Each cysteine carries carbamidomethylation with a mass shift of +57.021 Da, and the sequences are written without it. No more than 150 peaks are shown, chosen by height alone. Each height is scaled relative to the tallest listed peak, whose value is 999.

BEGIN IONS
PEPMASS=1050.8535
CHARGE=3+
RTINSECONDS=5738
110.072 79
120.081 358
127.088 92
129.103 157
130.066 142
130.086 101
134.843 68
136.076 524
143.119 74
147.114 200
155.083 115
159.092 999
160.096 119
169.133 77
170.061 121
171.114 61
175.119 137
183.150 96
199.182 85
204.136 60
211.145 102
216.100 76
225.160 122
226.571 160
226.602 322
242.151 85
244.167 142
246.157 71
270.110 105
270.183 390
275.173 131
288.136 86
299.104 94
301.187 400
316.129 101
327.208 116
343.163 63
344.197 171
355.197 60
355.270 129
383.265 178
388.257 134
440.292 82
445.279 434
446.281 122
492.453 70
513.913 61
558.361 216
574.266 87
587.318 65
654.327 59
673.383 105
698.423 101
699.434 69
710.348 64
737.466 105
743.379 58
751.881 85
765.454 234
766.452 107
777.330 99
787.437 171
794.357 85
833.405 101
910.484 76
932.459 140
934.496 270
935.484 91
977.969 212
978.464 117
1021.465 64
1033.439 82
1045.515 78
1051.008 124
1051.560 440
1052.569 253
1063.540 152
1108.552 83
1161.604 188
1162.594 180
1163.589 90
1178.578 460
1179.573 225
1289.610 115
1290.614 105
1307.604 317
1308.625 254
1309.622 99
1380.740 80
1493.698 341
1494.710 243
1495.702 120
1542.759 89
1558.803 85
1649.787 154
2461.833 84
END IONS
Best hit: VGLIGPDLPFTNNYGVWEDEFNDLGLQK
How sure: near certain, 99%
Competing matches: -
Mass error: +1.3 ppm | Bonds covered: 18 of 27 | Neutral mass: 3149.539 Da
What each peak is: F immonium = 120.08 | int GP-CO = 127.09 | a2 = 129.10 | y1-NH3 = 130.09 | Y immonium = 136.08 | int GL-CO = 143.12 | y1 = 147.11 | int GP = 155.08 | W immonium = 159.09 | W immonium M+1 = 160.10 | int GL = 171.11 | int LP-CO = 183.15 | int LP = 211.15 | int TN = 216.10 | int LQ = 242.15 | int GPD = 270.11 | b3 = 270.18 | y2 = 275.17 | int WE-CO = 288.14 | int WE = 316.13 | int NDL = 343.16 | a4 = 355.27 | b4 = 383.27 | y3 = 388.26 | b5 = 440.29 | y4 = 445.28 | y4 M+1 = 446.28 | y5 = 558.36 | int PFTNN = 574.27 | y6 = 673.38 | b8 = 765.45 | b8 M+1 = 766.45 | y7 = 787.44 | y8 = 934.50 | y9-H2O = 1045.52 | y9 = 1063.54 | y10 = 1178.58 | y10 M+1 = 1179.57 | y11-H2O = 1289.61 | y11-H2O M+1 = 1290.61 | y11 = 1307.60 | y12 = 1493.70 | y12 M+1 = 1494.71 | y12 M+2 = 1495.70 | b15 = 1558.80 | y14 = 1649.79

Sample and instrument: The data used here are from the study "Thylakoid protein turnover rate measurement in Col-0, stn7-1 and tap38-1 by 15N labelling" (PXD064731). Sample species: Arabidopsis thaliana. The study asks how state transitions affect thylakoid protein turnover in Arabidopsis. In vivo 15N labelling was used to measure turnover rates in wild type Col-0 and in stn7-1 and tap38-1 knockout mutants, which are locked in State I and State II respectively. Only two wild-type runs, at labelling time points T0 and T1, are present here. Recorded for this sample: strain: Col-0; genotype: wild type; treatment: 15N metabolic labelling. Proteolytic enzyme: trypsin. Mass spectrometer: Orbitrap Exploris 240. Fragmentation method: HCD.